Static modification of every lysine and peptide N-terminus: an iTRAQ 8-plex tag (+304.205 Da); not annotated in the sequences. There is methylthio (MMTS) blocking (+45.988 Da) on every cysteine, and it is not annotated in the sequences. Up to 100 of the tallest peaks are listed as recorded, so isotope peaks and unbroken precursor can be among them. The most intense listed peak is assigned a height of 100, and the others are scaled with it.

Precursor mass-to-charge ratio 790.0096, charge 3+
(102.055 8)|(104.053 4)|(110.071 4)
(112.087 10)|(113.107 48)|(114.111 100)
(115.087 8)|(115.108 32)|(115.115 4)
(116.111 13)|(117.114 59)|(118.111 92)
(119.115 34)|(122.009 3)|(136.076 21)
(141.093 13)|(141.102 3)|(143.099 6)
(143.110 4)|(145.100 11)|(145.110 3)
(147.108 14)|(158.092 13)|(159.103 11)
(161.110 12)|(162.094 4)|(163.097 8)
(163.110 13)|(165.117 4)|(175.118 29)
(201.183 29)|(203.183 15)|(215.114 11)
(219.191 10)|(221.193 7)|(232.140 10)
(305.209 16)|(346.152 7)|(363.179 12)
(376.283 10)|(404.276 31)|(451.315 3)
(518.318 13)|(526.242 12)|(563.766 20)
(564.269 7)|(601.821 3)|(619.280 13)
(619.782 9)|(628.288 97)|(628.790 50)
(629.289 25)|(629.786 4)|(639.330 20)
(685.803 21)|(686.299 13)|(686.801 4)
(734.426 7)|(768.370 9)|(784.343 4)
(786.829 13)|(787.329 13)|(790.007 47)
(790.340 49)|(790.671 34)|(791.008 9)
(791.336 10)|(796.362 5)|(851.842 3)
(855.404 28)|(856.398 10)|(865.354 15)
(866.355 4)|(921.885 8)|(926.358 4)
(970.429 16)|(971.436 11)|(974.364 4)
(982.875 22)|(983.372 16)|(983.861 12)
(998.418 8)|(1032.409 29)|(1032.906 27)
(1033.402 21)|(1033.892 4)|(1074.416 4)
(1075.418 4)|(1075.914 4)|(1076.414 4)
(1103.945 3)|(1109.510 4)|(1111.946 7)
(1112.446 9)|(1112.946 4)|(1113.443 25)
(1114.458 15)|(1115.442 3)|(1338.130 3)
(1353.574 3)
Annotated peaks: 102.055 imm. E, 104.053 imm. M, 112.087 imm. R-NH3, 113.107 reporter, 114.111 reporter, 115.108 reporter, 115.115 reporter, 116.111 reporter, 117.114 reporter, 118.111 reporter, 119.115 reporter, 136.076 imm. Y, 158.092 y1-NH3, 175.118 y1, 215.114 y2-NH3, 232.140 y2, 305.209 cleaved tag, 346.152 y3-NH3, 363.179 y3, 376.283 a1, 404.276 b1, 518.318 b2, 526.242 y4, 563.766 y9(2+), 564.269 y9(2+) isotope, 619.280 y10-H2O(2+), 619.782 y10-H2O(2+) isotope, 628.288 y10(2+), 628.790 y10(2+) isotope, 629.289 y10(2+) 2nd isotope, 629.786 y10(2+) 3rd isotope, 639.330 y5, 685.803 y11(2+), 686.299 y11(2+) isotope, 686.801 y11(2+) 2nd isotope, 768.370 y6, 784.343 precursor-NH3(3+), 786.829 y13(2+), 787.329 y13(2+) isotope, 790.007 precursor(3+), 790.340 precursor(3+) isotope, 790.671 precursor(3+) 2nd isotope, 791.008 precursor(3+) 3rd isotope, 796.362 b4, 855.404 y7, 865.354 b12(2+), 921.885 b13(2+), 970.429 y8, 971.436 y8 isotope, 974.364 y16-NH3(2+), 982.875 y16(2+), 983.372 y16(2+) isotope, 998.418 b6, 1109.510 y9-NH3, 1113.443 b7, 1353.574 y11-NH3
Peptide call: VNCESDDERDSELYMGR (high, 99%)
Elemental formula: C87[13C]7H150N27[15N]O37S3 | Monoisotopic mass: 2367.0084 Da | Precursor error: -0.6 ppm | Explained intensity: 76% | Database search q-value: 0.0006 | Observed mass: 2367.007 Da | Order taken from the database: C3-E4, S5-D6

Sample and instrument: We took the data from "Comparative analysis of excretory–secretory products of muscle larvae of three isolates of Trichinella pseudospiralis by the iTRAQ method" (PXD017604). The sample material stems from Trichinella pseudospiralis. The protease here was trypsin. MS instrument: Q Exactive.